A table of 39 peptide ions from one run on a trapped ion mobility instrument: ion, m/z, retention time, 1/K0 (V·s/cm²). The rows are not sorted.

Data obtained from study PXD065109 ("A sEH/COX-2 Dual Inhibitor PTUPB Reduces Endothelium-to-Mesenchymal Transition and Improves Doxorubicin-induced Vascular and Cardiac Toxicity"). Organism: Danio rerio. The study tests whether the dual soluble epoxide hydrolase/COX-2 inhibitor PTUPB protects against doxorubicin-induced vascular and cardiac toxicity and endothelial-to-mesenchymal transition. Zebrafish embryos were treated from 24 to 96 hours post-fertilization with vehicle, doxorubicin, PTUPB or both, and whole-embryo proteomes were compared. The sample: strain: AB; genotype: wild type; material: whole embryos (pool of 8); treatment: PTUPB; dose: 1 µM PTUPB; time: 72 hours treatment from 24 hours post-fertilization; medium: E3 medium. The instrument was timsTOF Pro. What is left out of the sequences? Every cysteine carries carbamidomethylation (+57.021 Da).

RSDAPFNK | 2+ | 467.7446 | 19.2 min | 0.782
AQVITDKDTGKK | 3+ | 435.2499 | 17.1 min | 0.702
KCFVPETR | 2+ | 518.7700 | 23.4 min | 0.817
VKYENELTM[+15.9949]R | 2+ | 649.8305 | 24.6 min | 0.921
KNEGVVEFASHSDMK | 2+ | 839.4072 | 28.3 min | 1.028
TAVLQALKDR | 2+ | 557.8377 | 30.2 min | 0.886
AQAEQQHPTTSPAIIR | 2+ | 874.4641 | 26.3 min | 1.063
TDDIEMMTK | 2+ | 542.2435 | 29.4 min | 0.813
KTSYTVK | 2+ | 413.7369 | 15.2 min | 0.750
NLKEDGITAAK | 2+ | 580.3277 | 22.5 min | 0.892
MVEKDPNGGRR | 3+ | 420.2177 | 15.4 min | 0.719
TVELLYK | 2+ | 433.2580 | 33.9 min | 0.750
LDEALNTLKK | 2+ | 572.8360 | 27.3 min | 0.904
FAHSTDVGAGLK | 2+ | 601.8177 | 25.5 min | 0.902
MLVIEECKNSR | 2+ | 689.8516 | 27.9 min | 0.966
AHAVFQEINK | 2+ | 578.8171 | 26.6 min | 0.863
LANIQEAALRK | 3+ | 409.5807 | 28.3 min | 0.718
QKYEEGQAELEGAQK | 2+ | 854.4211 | 23.0 min | 1.020
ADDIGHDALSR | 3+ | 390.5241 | 23.5 min | 0.721
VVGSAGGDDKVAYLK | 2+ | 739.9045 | 28.0 min | 1.039
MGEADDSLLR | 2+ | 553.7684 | 31.5 min | 0.847
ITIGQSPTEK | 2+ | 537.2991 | 25.6 min | 0.845
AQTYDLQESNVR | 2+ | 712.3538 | 27.0 min | 0.971
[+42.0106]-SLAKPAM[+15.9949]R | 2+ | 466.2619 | 21.8 min | 0.806
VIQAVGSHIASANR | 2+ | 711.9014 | 25.9 min | 1.006
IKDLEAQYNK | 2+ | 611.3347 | 23.5 min | 0.914
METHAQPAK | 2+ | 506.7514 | 15.1 min | 0.802
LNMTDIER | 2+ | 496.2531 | 31.6 min | 0.795
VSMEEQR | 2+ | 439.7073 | 18.7 min | 0.748
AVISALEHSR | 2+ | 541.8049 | 27.8 min | 0.872
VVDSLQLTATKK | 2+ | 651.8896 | 28.9 min | 0.951
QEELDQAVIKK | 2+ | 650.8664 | 26.5 min | 0.927
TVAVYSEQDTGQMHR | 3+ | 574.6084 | 25.6 min | 0.813
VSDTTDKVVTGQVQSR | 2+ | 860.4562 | 23.8 min | 1.095
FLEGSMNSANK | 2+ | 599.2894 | 26.7 min | 0.871
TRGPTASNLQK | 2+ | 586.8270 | 18.8 min | 0.869
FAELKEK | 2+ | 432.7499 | 21.7 min | 0.777
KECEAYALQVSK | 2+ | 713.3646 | 26.8 min | 0.947
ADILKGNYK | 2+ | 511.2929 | 24.8 min | 0.842